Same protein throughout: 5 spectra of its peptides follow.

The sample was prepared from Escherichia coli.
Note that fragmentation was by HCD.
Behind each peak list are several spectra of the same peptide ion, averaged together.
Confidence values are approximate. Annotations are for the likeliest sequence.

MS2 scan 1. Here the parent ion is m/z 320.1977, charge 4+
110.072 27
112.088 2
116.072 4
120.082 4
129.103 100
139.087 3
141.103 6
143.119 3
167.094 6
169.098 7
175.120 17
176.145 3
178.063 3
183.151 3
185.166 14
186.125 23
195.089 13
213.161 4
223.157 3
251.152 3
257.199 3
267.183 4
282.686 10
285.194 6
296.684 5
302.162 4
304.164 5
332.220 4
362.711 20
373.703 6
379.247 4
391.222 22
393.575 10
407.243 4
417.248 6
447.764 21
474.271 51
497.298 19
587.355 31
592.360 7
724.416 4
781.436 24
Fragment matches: 175.120 y1 +R, 304.164 y2 +E, 417.248 y3 +L, 474.271 y4 +G, 587.355 y5 +L, 724.416 y6 +H, 362.711 y6++, 781.436 y7 +G, 391.222 y7++, 447.764 y8++ +L, 497.298 y9++ +V, 393.575 y11+++ +GK, 285.194 b3 +VGK, 139.087 b2-H2O, 267.183 b3-H2O, 129.103 a2, 257.199 a3, 167.094 internal GH-CO, 185.166 internal VL-CO, 186.125 internal GK, 195.089 internal GH, 213.161 internal VL, 223.157 internal HL-CO, 251.152 internal HL, 407.243 internal VLGH, 110.072 imm. H, 112.088 imm. R-NH3
First choice: VGKVLGHLGLER (confident)

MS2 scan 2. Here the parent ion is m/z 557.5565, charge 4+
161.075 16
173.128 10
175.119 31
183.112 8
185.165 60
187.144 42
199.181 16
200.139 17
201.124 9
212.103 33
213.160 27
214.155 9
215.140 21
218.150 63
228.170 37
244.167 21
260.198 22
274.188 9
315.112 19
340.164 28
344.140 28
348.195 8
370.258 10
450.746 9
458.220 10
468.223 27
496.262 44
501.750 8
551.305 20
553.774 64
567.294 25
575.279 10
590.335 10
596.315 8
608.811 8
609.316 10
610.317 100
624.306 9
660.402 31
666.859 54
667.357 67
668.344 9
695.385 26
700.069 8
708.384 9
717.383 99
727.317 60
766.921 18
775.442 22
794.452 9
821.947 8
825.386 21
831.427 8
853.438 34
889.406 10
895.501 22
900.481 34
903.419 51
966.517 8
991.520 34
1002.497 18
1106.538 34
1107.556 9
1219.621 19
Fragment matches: 218.150 y2 +AK, 775.442 y7, 991.520 y9 +SE, 496.262 y9++, 1106.538 y10 +D, 553.774 y10++, 1219.621 y11 +I, 610.317 y11++, 666.859 y12++ +I, 717.383 y13++ +T, 766.921 y14++ +V, 667.357 y18+++, 228.170 b2 +VK, 695.385 b6, 348.195 b6++, 794.452 b7 +V, 895.501 b8 +T, 200.139 y2-H2O, 201.124 y2-NH3, 708.384 y13-H2O++, 821.947 y15-H2O++, 187.144 internal TI-CO, 212.103 internal PN, 215.140 internal TI, 340.164 internal PNQ, 468.223 internal PNQQ, 567.294 internal PNQQV, 668.344 internal PNQQVT, 1107.556 y10 isotope
First choice: VKPNQQVTIIDSEGKTRN[Deamidated]AK (confident)

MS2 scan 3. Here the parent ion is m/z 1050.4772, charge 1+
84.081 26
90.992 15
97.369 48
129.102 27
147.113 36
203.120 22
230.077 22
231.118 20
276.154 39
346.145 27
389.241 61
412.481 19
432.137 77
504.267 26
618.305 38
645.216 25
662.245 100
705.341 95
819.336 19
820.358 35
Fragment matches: 147.113 y1 +K, 276.154 y2 +E, 389.241 y3 +L, 504.267 y4 +D, 618.305 y5 +N, 705.341 y6 +S, 820.358 y7 +D, 231.118 b2 +VM, 346.145 b3 +D, 662.245 b6 +SND, 129.102 y1-H2O, 645.216 b6-NH3, 203.120 a2, 230.077 internal ND, 432.137 internal DSND, 84.081 imm. K-NH3
First choice: VMDSNDLEK (confident)

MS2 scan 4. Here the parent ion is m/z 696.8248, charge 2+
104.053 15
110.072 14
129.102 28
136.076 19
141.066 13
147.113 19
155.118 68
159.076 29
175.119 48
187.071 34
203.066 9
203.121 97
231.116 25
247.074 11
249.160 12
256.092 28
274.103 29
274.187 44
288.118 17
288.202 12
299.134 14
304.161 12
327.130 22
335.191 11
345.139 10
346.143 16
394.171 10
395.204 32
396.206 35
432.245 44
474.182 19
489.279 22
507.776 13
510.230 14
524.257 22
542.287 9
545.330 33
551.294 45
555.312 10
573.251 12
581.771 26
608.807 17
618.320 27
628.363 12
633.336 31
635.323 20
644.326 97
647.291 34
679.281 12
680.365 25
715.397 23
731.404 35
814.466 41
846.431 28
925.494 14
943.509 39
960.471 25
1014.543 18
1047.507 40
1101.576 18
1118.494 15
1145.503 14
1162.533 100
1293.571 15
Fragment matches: 489.279 y4, 618.320 y5 +E, 731.404 y6 +L, 846.431 y7 +D, 960.471 y8 +N, 1047.507 y9 +S, 524.257 y9++, 1162.533 y10 +D, 581.771 y10++, 1293.571 y11 +M, 647.291 y11++, 231.116 b2 +VM, 346.143 b3 +D, 1145.503 y10-NH3, 573.251 y10-NH3++, 203.121 a2, 104.053 imm. M
First choice: VMDSNDLEKERG (confident)

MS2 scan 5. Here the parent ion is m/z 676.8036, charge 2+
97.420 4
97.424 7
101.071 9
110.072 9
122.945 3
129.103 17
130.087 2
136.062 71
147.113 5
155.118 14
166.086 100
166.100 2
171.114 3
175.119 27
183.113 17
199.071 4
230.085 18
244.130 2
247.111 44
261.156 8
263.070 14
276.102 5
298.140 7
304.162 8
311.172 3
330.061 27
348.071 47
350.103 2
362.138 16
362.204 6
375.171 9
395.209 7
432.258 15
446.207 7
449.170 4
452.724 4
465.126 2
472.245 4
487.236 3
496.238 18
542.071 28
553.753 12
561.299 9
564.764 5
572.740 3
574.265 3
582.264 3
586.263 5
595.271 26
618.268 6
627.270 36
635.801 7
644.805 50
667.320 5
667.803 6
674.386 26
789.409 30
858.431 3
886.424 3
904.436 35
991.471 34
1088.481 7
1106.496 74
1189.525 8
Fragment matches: 175.119 y1 +R, 304.162 y2 +E, 432.258 y3 +K, 561.299 y4 +E, 674.386 y5 +L, 789.409 y6 +D, 395.209 y6++, 904.436 y7 +N[Deamidated], 452.724 y7++, 991.471 y8 +S, 496.238 y8++, 1106.496 y9 +D, 553.753 y9++, 627.270 y10++ +M[Oxidation], 247.111 b2 +VM[Oxidation], 362.138 b3 +D, 449.170 b4 +S, 886.424 y7-H2O, 487.236 y8-H2O++, 1088.481 y9-H2O, 1189.525 y10-CH4SO, 595.271 y10-CH4SO++, 618.268 y10-H2O++, 183.113 b2-CH4SO, 298.140 b3-CH4SO, 644.805 precursor-CH4SO++, 667.803 precursor-H2O++, 263.070 internal M[Oxidation]D, 350.103 internal M[Oxidation]DS, 465.126 internal M[Oxidation]DSN[Deamidated]
First choice: VM[Oxidation]DSN[Deamidated]DLEKER (confident)

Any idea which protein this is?
Large ribosomal subunit assembly factor BipA (bipA, P0DTT0).

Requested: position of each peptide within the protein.
VMDSNDLEK (42-50), VMDSNDLEKER (42-52), VMDSNDLEKERG (42-53), VKPNQQVTIIDSEGKTRNAK (231-250), VGKVLGHLGLER (251-262).

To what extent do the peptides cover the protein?
44 of 607 residues covered (7%).